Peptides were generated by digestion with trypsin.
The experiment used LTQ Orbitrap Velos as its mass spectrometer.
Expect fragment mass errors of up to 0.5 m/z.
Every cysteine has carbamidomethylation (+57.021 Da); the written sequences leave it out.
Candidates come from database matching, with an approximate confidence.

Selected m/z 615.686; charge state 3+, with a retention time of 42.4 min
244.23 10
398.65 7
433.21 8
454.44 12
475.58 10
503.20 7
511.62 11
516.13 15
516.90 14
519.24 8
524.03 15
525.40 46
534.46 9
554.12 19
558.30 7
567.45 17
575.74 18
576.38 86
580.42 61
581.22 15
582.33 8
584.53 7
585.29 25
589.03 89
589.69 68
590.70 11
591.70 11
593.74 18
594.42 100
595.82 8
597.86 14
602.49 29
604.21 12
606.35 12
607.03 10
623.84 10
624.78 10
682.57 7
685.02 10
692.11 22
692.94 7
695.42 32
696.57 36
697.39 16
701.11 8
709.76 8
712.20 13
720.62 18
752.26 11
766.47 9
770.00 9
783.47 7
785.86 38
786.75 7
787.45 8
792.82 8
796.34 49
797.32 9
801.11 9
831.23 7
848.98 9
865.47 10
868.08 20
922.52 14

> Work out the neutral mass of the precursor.
It comes to 1844.036 Da, via (m/z − 1.00728) × 3.

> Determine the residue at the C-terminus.
K = lysine.

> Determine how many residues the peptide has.
19 residues long.

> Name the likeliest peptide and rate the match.
ALKMHGGGPTVTAGLPLPK
Est. probability: 0.99
Other candidates: none

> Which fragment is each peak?
244.23,y2
398.65,y8++
454.44,y4
525.40,b11++
567.45,y5
575.74,b12++ or y12++
604.21,y13++
606.35,y6-H2O
695.42,y7 or b7
696.57,b15++
752.26,b8
796.34,y8
797.32,y8 M+1